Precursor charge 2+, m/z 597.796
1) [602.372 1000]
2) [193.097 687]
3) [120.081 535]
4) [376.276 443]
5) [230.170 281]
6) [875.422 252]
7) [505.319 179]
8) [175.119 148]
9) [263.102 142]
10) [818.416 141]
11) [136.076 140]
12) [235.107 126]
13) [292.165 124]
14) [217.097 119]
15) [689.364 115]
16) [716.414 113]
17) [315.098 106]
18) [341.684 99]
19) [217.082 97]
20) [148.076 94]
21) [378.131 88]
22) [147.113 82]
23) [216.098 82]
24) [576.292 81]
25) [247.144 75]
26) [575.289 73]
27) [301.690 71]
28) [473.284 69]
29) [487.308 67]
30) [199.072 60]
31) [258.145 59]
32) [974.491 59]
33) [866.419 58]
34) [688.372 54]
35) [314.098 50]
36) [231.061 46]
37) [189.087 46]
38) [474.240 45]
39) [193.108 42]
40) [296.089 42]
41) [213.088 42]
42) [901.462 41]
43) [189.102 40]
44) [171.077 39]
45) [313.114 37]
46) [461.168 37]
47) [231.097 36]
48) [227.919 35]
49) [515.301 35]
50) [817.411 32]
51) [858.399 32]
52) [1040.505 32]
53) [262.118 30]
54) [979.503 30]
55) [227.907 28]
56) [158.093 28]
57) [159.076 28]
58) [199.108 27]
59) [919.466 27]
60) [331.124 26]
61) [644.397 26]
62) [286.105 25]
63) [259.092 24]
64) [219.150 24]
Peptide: FDDTNPEK(tmt) (near certain)
Calculated mass: 1193.5767 Da | Share of listed intensity explained: 44% | Observed mass: 1193.577 Da | Order not shown by the fragments: F1-D2
Peak assignments: imm. F 120.081 | intact tag 230.170 | a2 235.107 | b2 263.102 | internal DTN-18 313.114 | internal DTN 331.124 | y1 376.276 | b3 378.131 | b4-18 461.168 | y2-18 487.308 | y2 505.319 | y3 602.372 | y4 716.414

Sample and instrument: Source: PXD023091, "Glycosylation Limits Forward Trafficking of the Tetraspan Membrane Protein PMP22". The origin of the sample is Homo sapiens. Experimental condition: strain: HEK293; material: cell lysate; treatment: anti-myc co-immunoprecipitation (PMP22 bait); extract: anti-myc immunoprecipitate; method: TMT 6-plex, MudPIT LC-MS/MS. Peptides were produced with trypsin as the protease. The peptide ions were fragmented by HCD.